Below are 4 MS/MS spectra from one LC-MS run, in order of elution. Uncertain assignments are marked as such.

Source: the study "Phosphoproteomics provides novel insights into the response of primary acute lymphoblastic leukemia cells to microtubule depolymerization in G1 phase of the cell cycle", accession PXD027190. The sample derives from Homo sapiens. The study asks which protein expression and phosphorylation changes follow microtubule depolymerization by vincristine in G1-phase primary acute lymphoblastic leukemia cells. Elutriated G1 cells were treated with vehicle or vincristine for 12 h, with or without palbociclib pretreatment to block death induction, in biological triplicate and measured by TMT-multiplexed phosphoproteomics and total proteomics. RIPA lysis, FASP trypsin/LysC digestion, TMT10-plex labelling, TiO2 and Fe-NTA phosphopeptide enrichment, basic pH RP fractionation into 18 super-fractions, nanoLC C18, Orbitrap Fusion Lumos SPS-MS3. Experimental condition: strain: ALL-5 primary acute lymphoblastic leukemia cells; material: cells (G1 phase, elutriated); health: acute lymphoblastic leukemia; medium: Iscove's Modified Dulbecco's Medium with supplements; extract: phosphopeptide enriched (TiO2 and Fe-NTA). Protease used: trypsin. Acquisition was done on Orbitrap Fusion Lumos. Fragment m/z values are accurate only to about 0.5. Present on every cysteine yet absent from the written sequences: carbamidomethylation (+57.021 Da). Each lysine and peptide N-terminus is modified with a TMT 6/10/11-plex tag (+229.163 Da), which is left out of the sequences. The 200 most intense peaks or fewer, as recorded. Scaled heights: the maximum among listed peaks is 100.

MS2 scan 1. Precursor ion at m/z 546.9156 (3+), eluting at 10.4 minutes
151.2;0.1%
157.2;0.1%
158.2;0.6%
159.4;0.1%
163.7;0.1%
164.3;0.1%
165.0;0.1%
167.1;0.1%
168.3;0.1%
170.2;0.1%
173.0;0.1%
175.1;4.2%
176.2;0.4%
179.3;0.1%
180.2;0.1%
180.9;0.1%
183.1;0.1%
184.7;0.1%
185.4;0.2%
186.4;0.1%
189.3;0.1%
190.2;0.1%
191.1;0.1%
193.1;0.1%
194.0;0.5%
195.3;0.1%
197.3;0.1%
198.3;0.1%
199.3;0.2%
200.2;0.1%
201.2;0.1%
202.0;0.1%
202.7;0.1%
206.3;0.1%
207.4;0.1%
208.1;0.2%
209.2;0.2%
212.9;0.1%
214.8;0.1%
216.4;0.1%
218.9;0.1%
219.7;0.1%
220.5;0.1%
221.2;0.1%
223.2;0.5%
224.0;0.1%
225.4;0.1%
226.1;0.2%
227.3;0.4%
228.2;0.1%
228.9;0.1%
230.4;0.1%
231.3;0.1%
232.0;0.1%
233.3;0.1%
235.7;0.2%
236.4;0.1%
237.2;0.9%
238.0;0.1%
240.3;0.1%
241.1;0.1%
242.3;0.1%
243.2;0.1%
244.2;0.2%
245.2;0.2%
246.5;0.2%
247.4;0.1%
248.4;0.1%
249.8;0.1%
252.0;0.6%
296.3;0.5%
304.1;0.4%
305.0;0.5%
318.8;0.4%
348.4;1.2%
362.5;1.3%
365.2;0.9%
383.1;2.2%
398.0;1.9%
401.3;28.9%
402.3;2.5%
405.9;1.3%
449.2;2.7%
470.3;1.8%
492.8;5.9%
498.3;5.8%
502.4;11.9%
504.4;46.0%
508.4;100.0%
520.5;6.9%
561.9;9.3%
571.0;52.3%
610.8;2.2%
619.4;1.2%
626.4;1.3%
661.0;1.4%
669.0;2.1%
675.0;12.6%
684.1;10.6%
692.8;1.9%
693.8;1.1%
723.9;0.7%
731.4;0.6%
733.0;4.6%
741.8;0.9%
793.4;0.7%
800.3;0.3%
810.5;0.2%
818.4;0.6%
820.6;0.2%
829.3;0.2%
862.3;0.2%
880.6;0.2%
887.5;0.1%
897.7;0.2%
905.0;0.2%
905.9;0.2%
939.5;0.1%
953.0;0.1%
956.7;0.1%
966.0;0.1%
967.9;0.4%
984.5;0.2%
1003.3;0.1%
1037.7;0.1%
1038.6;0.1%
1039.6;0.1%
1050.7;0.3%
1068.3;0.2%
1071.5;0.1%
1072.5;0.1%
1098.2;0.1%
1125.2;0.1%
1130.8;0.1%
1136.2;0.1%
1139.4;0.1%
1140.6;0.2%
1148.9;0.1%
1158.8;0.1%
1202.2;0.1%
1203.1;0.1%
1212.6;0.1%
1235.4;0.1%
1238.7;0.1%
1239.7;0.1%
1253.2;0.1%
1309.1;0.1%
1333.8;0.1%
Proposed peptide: RSYSSSSSS[Phospho]PER - 95%
Mods: phosphorylation on S9 | Molecular formula: C60[13C]4H105N19[15N]O28P | Measured neutral mass: 1637.725 Da
Assignments:
- 175.1: y1
- 401.3: y3
- 502.4: y9++
- 449.2: b6++
- 492.8: b7++
- 733.0: b11++
- 383.1: y3-H2O
- 571.0: b9-H3PO4++
- 610.8: b9-H2O++
- 684.1: b11-H3PO4++
- 402.3: y3 isotope

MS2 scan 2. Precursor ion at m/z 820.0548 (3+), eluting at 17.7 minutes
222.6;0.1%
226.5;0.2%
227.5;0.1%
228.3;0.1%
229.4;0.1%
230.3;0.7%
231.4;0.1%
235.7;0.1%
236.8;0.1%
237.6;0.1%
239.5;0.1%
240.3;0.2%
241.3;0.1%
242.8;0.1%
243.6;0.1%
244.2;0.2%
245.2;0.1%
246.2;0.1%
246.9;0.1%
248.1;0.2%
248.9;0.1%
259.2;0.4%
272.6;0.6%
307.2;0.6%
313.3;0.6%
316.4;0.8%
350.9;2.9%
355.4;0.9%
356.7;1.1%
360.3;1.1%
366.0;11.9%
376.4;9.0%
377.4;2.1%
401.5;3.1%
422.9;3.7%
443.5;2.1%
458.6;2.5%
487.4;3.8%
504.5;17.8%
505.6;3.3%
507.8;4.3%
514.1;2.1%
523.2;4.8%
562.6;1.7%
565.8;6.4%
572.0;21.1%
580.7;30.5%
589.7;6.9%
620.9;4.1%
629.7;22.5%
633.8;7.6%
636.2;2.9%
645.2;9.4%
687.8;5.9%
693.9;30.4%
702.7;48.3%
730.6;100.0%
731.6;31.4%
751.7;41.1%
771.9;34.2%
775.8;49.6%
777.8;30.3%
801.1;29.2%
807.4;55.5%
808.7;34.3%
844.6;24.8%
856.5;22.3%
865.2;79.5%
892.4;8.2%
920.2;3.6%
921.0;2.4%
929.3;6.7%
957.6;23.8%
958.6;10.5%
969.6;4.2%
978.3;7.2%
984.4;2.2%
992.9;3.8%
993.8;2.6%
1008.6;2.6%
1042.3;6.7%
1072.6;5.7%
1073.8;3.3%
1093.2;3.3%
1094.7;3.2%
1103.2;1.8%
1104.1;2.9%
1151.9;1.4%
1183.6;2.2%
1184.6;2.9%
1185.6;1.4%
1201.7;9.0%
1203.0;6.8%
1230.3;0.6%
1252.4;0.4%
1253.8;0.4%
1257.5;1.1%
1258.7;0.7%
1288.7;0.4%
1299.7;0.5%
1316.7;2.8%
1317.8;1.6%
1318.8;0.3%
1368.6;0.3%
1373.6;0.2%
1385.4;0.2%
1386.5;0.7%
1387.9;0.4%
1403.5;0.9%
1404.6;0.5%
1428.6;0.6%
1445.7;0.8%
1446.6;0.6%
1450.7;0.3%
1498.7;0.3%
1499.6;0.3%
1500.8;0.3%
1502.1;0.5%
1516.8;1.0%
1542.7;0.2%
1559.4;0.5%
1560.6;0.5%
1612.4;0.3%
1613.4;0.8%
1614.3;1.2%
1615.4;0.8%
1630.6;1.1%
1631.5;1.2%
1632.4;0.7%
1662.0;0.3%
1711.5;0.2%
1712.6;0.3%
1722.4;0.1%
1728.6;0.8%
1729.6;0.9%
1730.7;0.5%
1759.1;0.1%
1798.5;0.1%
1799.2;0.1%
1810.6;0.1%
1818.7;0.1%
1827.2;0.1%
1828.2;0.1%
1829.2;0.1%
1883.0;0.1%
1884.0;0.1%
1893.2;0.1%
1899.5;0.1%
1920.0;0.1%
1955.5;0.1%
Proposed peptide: GRTSS[Phospho]TNEDEDLNPEQK - 40% or GRTS[Phospho]STNEDEDLNPEQK - 40% or GRT[Phospho]SSTNEDEDLNPEQK - 10% or GRTSST[Phospho]NEDEDLNPEQK - 5%
The doubt is over which residue is modified.
Measured neutral mass: 2457.143 Da
Assignments (first sequence):
- 376.4: y1
- 504.5: y2
- 730.6: y4
- 366.0: y4++
- 844.6: y5
- 422.9: y5++
- 957.6: y6
- 1072.6: y7
- 1201.7: y8
- 1316.7: y9
- 1008.6: y15++
- 443.5: b2
- 572.0: b8++
- 629.7: b9++
- 693.9: b10++
- 751.7: b11++
- 865.2: b13++
- 978.3: b15++
- 1042.3: b16++
- 487.4: y2-NH3
- 1183.6: y8-H2O
- 350.9: b5-H3PO4++
- 401.5: b6-H3PO4++
- 458.6: b7-H3PO4++
- 523.2: b8-H3PO4++
- 580.7: b9-H3PO4++
- 645.2: b10-H3PO4++
- 702.7: b11-H3PO4++
- 929.3: b15-H3PO4++
- 377.4: y1 isotope
- 505.6: y2 isotope
- 731.6: y4 isotope
- 958.6: y6 isotope
- 1317.8: y9 isotope

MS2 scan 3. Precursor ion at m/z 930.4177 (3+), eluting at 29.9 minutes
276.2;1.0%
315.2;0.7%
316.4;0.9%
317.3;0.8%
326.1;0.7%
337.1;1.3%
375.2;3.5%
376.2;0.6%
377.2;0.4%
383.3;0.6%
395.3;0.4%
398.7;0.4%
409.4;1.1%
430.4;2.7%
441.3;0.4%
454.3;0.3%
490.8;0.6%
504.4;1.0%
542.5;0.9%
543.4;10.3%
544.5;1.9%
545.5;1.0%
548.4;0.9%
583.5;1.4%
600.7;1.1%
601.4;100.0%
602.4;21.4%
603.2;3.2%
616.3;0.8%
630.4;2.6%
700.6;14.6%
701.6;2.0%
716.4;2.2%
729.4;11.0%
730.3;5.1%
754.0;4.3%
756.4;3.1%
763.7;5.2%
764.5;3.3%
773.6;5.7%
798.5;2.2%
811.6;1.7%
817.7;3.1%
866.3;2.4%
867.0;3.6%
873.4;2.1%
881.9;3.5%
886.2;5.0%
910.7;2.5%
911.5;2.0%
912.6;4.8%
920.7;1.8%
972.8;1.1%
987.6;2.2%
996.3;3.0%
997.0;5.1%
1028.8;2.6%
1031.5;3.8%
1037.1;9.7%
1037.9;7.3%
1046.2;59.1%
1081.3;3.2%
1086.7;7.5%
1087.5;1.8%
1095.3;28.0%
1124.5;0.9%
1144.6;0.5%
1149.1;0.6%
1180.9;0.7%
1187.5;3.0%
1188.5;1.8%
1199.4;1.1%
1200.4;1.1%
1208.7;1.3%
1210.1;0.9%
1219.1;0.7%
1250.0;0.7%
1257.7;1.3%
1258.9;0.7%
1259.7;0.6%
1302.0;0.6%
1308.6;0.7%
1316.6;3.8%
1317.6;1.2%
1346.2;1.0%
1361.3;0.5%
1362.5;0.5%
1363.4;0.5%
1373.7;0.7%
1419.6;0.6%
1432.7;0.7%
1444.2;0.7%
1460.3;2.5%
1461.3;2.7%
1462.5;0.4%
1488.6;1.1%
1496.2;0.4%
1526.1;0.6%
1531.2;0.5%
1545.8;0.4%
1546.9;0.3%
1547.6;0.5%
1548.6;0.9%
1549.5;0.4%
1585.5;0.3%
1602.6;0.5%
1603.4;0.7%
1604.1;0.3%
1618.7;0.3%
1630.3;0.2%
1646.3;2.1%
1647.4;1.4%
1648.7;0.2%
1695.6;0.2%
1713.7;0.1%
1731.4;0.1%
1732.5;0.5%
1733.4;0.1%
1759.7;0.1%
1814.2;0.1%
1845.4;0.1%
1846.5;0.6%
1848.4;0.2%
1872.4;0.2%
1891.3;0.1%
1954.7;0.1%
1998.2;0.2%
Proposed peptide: SLLSVSS[Phospho]GM[Oxidation]EGDNEDNEVPEVTR - 55% or SLLSVS[Phospho]SGM[Oxidation]EGDNEDNEVPEVTR - 45%
The doubt is over which residue is modified.
Measured neutral mass: 2788.231 Da
Assignments (first sequence):
- 375.2: y3
- 601.4: y5
- 987.6: y17++
- 430.4: b2
- 543.4: b3
- 630.4: b4
- 729.4: b5
- 1316.6: b10
- 1095.3: b18++
- 798.5: b6-H2O
- 996.3: b17-H3PO4++
- 1046.2: b18-H3PO4++
- 700.6: y6 or y12-NH3++
- 376.2: y3 isotope
- 544.5: b3 isotope
- 602.4: y5 isotope
- 730.3: b5 isotope
- 1317.6: b10 isotope

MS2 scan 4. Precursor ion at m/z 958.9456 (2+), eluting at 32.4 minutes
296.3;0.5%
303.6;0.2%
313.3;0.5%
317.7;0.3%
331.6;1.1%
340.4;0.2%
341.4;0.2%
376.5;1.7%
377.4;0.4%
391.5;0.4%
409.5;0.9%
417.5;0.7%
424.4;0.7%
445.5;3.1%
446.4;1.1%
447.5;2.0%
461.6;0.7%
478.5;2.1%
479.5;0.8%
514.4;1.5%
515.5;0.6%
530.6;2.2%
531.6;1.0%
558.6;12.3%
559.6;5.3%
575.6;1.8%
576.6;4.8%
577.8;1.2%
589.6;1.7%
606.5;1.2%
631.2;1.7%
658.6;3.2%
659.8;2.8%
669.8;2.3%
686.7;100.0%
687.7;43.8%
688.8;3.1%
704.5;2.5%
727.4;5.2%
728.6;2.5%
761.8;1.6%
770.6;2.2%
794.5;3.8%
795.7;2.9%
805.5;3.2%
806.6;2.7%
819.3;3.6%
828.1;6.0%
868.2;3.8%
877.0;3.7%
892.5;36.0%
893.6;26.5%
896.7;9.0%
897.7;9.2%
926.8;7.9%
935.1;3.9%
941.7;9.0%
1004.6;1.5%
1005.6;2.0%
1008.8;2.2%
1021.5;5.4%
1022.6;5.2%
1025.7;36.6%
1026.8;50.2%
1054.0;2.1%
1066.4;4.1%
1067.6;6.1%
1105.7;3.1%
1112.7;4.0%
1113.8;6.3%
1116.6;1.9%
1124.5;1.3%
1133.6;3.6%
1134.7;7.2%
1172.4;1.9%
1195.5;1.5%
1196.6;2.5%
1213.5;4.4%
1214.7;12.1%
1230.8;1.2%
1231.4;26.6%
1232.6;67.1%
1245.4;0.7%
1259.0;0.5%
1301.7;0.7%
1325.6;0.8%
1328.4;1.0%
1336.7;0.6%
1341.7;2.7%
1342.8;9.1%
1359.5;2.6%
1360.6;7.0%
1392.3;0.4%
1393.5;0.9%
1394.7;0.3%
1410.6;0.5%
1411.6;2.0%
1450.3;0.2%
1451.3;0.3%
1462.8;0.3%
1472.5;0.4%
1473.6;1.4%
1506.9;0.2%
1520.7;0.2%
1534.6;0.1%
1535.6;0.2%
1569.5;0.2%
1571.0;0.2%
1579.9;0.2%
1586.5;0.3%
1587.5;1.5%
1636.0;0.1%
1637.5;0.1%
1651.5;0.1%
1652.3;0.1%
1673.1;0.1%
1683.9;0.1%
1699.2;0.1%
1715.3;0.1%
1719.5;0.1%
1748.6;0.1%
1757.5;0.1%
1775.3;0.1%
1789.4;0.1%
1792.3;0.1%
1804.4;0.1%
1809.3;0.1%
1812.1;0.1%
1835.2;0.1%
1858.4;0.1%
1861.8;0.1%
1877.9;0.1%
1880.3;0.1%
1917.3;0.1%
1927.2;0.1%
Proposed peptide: TNLQPLESTQS[Phospho]QDF - 99%
Mods: phosphorylation on S11 | Molecular formula: C76[13C]4H127N19[15N]O32P | Measured neutral mass: 1915.877 Da
Assignments:
- 576.6: y4
- 704.5: y5
- 805.5: y6
- 892.5: y7
- 1021.5: y8
- 1134.7: y9
- 1231.4: y10
- 1359.5: y11
- 445.5: b2
- 558.6: b3
- 686.7: b4
- 896.7: b6
- 1025.7: b7
- 1112.7: b8
- 478.5: y4-H3PO4
- 794.5: y7-H3PO4
- 1133.6: y10-H3PO4
- 1214.7: y10-NH3
- 1341.7: y11-H2O
- 1342.8: y11-NH3
- 1008.8: b7-NH3
- 530.6: a3
- 658.6: a4
- 446.4: b2 isotope
- 479.5: y4-H3PO4 isotope
- 559.6: b3 isotope
- 577.8: y4 isotope
- 687.7: b4 isotope
- 893.6: y7 isotope